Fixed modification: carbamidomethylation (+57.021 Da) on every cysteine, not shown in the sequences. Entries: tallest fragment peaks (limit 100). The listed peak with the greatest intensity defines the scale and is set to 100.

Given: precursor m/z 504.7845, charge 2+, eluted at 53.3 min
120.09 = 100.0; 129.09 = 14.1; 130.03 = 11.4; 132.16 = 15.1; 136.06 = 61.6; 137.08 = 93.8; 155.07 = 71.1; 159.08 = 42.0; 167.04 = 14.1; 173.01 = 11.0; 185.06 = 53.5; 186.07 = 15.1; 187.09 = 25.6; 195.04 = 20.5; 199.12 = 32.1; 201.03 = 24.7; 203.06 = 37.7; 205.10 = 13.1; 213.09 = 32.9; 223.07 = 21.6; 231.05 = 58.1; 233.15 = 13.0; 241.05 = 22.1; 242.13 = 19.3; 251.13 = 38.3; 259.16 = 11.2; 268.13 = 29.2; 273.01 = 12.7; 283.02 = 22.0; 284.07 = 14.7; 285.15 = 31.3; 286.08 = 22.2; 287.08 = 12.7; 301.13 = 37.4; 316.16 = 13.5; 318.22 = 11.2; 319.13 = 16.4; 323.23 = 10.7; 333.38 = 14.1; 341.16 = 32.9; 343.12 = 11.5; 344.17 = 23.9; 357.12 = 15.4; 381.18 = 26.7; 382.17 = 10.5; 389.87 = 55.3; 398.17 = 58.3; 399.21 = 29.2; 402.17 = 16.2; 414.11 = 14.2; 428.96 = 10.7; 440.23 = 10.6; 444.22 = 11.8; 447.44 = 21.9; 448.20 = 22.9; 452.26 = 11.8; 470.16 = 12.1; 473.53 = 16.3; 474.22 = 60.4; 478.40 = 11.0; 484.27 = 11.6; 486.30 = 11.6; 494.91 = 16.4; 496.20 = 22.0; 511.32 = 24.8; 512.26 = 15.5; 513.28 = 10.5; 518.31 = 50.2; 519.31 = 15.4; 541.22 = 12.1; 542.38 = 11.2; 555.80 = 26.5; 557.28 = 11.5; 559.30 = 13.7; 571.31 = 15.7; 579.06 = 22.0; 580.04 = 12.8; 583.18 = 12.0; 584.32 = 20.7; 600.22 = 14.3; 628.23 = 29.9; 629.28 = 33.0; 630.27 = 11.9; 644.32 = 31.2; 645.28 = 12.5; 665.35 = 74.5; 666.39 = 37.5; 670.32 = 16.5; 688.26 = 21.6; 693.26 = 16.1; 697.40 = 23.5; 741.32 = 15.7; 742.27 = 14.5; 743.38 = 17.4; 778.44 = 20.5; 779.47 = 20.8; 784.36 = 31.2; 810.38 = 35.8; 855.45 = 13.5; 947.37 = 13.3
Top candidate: DDLFHILK(+8) - high
Modifications: a heavy SILAC label on K8; Chemical formula: C41[13C]6H73N9[15N]2O13; Theoretical neutral mass: 1007.5531 Da; Error: +1.3 ppm; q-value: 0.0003; Protein match: ATP-dependent clpX-like chaperone, mitochondrial (MCX1, P38323); Location: 375-382; Precursor neutral mass: 1007.554 Da; Stretches of unproven order: none
Annotated peaks: imm(F) at 120.09, y1-H2O at 137.08, y1 at 155.07, a2 at 203.06, b2-H2O at 213.09, b2 at 231.05, y2 at 268.13, a3 at 316.16, b3 at 344.17, y3 at 381.18, y6 2+ at 389.87, y4 at 518.31, y4 isotope at 519.31, b5 at 628.23, y5 at 665.35, y5 isotope at 666.39, b6 at 741.32, y6 at 778.44

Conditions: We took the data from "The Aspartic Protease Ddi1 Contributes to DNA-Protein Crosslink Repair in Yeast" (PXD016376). Taxonomy: Saccharomyces cerevisiae. Experimental condition: material: chromatin fraction. Digestion was done with trypsin. Mass spectrometer: Orbitrap Fusion. Fragmentation method: HCD. Fragment masses are of low resolution, good to about 0.5 m/z.